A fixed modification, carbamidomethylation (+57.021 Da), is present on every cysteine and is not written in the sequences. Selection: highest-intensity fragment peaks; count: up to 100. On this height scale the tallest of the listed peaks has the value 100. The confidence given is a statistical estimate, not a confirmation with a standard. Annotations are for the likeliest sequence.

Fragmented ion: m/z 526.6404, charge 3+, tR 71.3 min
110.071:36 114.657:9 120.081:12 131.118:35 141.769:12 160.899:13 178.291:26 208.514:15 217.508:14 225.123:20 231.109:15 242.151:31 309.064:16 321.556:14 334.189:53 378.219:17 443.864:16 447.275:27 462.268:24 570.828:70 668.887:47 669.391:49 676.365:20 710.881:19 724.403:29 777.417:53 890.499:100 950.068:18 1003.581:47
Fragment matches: y4 = 462.27 | y6 = 676.37 | y7 = 777.42 | y8 = 890.50 | y9 = 1003.58 | y10++ = 570.83 | y12++ = 668.89 | b2 = 242.15 | y13-NH3++ = 724.40 | b2-NH3 = 225.12 | PVH internal = 334.19 | PVHI internal = 447.28 | Imm-H = 110.07 | y12++ isotope = 669.39
Proposed peptides: {"IQPVHILTS(+27.99)VSSLR": "fairly confident"}
Modifications: formylation on S9
Precursor mass error: +3.6 ppm
Share of listed intensity explained: 71%
Cleavages seen: 7 of 13
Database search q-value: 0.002
Source protein: Histone-lysine N-methyltransferase EZH2 (EZH2, Q15910)
Species: Homo sapiens
Observed mass: 1576.899 Da
Order taken from the database: I1-Q2, P3-V4, S9-V10, S11-R14

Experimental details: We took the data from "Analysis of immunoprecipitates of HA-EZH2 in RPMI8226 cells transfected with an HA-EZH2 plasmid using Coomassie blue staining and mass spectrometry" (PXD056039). The sample analysed here came from Homo sapiens. Experimental condition: strain: RPMI8226; material: myeloma cell line immunoprecipitate; genotype: transfected with HA-EZH2 plasmid; treatment: anti-HA immunoprecipitation (bait HA-EZH2); extract: anti-HA immunoprecipitate, SDS-PAGE gel band, trypsin digest. Digestion of the proteins employed trypsin. Data were collected with HCD fragmentation on LTQ Orbitrap.